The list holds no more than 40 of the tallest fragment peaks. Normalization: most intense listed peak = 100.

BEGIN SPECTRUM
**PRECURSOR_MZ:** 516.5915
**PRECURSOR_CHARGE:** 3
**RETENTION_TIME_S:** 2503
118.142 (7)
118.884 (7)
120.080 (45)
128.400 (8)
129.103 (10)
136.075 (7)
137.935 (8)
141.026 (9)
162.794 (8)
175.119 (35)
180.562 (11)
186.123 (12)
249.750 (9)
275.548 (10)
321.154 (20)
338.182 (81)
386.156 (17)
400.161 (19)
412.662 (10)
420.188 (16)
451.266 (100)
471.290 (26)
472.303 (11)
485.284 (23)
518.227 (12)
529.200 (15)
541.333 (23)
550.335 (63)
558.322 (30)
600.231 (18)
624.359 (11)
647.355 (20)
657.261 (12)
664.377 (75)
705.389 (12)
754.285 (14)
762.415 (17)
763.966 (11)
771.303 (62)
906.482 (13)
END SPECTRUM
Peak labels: 175.119 [y1 +R] | 338.182 [y2 +Y] | 451.266 [y3 +L] | 550.335 [y4 +V] | 664.377 [y5 +N] | 400.161 [b3 +FDH] | 529.200 [b4 +E] | 657.261 [b6 +AG] | 771.303 [b7 +N] | 386.156 [b7²⁺] | 321.154 [y2-NH3] | 647.355 [y5-NH3] | 754.285 [b7-NH3] | 120.080 [immonium F] | 136.075 [immonium Y]
Suggested sequence: FDHEAGNLNVLYR (99%)
Mods: none | Theoretical neutral mass: 1546.7528 Da | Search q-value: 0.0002 | Observed mass: 1546.753 Da

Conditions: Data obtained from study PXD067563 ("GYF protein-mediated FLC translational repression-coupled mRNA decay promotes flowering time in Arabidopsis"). The specimen is from Arabidopsis thaliana. Experimental condition: material: seedlings; time: 1 week old; genotype: gyf-1 complemented with pGYF1-GYF1-GFP; treatment: GFP-Trap pull-down; extract: GFP-Trap immunoprecipitate, on-bead digest. The proteins had been digested by trypsin. Tandem mass spectra were obtained on Orbitrap Eclipse by means of HCD fragmentation.